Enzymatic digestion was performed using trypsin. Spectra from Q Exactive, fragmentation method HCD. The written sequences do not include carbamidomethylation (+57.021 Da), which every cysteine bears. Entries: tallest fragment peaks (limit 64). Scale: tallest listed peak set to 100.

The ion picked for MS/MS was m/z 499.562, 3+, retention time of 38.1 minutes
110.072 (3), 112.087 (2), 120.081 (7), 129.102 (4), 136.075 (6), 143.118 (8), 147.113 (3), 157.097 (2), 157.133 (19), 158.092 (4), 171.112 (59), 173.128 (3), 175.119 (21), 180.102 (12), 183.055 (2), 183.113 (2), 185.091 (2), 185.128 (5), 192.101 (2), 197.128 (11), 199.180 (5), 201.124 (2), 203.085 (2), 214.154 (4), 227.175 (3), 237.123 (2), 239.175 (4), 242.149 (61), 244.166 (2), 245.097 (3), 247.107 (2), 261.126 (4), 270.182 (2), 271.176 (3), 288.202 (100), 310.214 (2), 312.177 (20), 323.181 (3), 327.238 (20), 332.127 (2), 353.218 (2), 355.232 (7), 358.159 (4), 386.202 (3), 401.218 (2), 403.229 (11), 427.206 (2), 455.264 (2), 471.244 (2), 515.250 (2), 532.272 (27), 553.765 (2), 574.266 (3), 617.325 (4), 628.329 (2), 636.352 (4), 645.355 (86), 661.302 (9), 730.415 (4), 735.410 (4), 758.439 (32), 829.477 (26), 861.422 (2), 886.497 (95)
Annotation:
y1 +R	175.119
y2 +H	312.177
y3 +D	427.206
y4 +F	574.266
y5 +S	661.302
y7 +SL	861.422
b2 +LM(+15.99)	261.126
y1-NH3	158.092
b2-CH4SO	197.128
immonium H	110.072
immonium R-NH3	112.087
immonium F	120.081
Plausible peptides:
1. LM(+15.99)MPM(+15.99)SLSFDHR (prob. 70%)
2. LM(+15.99)M(+15.99)PMSLSFDHR (prob. 15%)
Localization is not certain.
Measured neutral mass: 1495.664 Da